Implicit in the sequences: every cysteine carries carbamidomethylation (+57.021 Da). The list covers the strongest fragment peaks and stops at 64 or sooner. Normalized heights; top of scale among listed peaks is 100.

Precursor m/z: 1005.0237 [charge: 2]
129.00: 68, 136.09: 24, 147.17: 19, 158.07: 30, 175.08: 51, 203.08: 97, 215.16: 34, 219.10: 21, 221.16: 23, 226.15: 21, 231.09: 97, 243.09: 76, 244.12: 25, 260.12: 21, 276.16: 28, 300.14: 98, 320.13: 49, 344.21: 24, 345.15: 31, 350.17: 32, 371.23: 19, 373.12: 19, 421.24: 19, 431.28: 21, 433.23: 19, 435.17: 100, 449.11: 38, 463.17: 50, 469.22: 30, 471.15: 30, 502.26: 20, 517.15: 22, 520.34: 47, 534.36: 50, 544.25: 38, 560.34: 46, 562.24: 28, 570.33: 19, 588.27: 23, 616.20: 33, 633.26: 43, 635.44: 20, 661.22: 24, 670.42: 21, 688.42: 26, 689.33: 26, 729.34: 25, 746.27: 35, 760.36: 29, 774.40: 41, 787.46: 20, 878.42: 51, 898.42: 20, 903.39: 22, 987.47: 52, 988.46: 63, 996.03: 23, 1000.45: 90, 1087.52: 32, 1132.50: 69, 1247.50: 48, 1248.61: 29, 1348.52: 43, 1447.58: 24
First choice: LEGYVVTDKPFAEANLSR
Assignment confidence: 99%
Mods: none
Elemental formula: C90H141N23O29
Monoisotopic mass: 2008.0266 Da
Mass error: +3.1 ppm
Share of listed intensity explained: 43%
Protein match: Uncharacterized protein (SPN3US_0178, G5DES1)
Fragment assignments:
136.09: Imm-Y
158.07: y1-NH3
175.08: y1
215.16: a2
243.09: b2
300.14: b3
435.17: a4
463.17: b4
544.25: b5-H2O
560.34: y5
562.24: b5
661.22: b6
689.33: y6
760.36: y7
774.40: y14²⁺
987.47: b9-H2O or y9-NH3
988.46: b9-NH3
996.03: precursor-H2O²⁺
1132.50: y10
1247.50: y11
1248.61: y11 13C
1348.52: y12
1447.58: y13

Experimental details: Sample from Salmonella phage SPN3US. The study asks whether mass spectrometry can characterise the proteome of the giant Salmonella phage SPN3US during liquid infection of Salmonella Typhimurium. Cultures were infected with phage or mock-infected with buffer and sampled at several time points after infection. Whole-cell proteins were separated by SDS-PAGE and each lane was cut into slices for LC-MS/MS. Protein cleavage by trypsin. The spectra were recorded on Orbitrap Fusion Lumos. Expect fragment mass errors of up to 0.5 m/z.